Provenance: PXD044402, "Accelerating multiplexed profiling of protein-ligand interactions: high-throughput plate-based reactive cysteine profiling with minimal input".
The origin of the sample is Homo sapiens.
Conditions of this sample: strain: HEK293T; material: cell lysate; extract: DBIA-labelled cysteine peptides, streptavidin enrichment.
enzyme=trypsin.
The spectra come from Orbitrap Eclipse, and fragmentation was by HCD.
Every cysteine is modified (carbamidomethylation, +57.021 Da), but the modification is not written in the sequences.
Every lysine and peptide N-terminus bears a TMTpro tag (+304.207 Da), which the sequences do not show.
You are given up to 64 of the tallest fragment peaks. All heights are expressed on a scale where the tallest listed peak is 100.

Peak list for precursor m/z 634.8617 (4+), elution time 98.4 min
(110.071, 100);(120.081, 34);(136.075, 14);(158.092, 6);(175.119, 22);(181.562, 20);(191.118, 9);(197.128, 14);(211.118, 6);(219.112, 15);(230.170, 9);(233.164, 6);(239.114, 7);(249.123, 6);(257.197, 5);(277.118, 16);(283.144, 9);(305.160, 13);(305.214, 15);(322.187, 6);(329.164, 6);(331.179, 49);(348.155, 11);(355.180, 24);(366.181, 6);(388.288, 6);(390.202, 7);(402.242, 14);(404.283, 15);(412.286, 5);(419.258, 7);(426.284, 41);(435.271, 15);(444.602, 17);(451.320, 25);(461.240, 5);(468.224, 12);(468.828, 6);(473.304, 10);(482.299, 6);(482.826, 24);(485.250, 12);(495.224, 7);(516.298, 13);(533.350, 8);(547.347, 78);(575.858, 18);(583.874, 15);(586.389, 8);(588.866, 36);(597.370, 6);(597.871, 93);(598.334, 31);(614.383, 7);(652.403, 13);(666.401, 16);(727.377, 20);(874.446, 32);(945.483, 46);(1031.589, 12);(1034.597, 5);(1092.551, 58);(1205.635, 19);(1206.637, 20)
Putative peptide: NKIETHLFAFEIYFR
Certainty: 99%
Precursor error: +1.6 ppm; Cleavages seen: 14 of 14; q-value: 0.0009; Observed mass: 2535.418 Da
Identified fragments: 110.071 [H immonium]; 120.081 [F immonium]; 136.075 [Y immonium]; 158.092 [y1-NH3]; 175.119 [y1]; 191.118 [int FA-CO]; 211.118 [int TH-CO]; 219.112 [int FA]; 239.114 [int TH]; 249.123 [int FE-CO]; 277.118 [int FE]; 305.160 [y2-NH3]; 305.214 [intact tag]; 322.187 [y2]; 348.155 [int AFE]; 366.181 [int FAF]; 390.202 [int FEI]; 419.258 [b1]; 426.284 [b2^2+]; 444.602 [b6^3+]; 461.240 [int AFEI]; 468.224 [y3-NH3]; 482.299 [b7^3+]; 482.826 [b3^2+]; 485.250 [y3]; 495.224 [int FAFE]; 547.347 [b4^2+]; 588.866 [b5-H2O^2+]; 597.871 [b5^2+]; 598.334 [y4]; 666.401 [b6^2+]; 727.377 [y5]; 874.446 [y6]; 945.483 [y7]; 1092.551 [y8]; 1205.635 [y9]; 1206.637 [y9 iso1]